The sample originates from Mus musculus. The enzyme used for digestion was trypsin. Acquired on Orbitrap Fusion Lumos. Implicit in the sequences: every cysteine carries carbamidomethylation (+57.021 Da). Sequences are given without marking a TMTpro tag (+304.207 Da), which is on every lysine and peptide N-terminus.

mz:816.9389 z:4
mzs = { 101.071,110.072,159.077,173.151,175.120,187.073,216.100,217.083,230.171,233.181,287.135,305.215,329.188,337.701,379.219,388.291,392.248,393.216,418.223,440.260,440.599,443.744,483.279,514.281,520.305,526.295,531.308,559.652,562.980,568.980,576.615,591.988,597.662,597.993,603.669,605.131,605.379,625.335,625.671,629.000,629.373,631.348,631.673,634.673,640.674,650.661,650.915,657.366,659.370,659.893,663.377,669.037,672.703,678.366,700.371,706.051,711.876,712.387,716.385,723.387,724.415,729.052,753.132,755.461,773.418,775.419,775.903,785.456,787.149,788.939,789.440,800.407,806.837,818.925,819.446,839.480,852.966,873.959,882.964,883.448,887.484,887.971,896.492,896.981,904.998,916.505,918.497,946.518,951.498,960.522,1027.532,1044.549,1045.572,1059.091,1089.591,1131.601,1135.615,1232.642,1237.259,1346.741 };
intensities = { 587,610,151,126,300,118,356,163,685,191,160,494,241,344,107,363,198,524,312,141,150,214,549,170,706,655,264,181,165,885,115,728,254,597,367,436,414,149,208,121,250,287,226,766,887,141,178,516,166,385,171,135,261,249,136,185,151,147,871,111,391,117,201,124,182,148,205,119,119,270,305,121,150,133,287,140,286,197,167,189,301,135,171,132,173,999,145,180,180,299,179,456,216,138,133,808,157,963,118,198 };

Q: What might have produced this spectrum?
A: SQHQTKEEQSQITSQVTGQIGWR [firm, 99%]

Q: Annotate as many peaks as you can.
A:
916.51 y8
1232.64 y11
640.67 b11^3
568.98 b9^3
716.39 y6
1131.60 y10
520.31 b2
526.30 b8^3
110.07 Imm-H
597.99 b10^3
101.07 Imm-Q
483.28 b7^3
393.22 b4^2
657.37 b3
305.22 intact tag
1044.55 y9
724.42 b7^2
659.89 b6^2
216.10 QS internal
418.22 y3
789.44 b8^2 isotope
887.48 b10-H2O^2
175.12 y1
960.52 b11^2
852.97 b9^2
788.94 b8^2
531.31 y4
629.37 a3
678.37 b12^3
329.19 b3^2
443.74 b5^2
392.25 b1
951.50 b11-H2O^2
1027.53 y9-NH3
896.49 b10^2
514.28 y4-NH3
659.37 y5
287.14 TGQ internal
159.08 TG internal
440.26 b6^3
887.97 b10-NH3^2
800.41 y7-NH3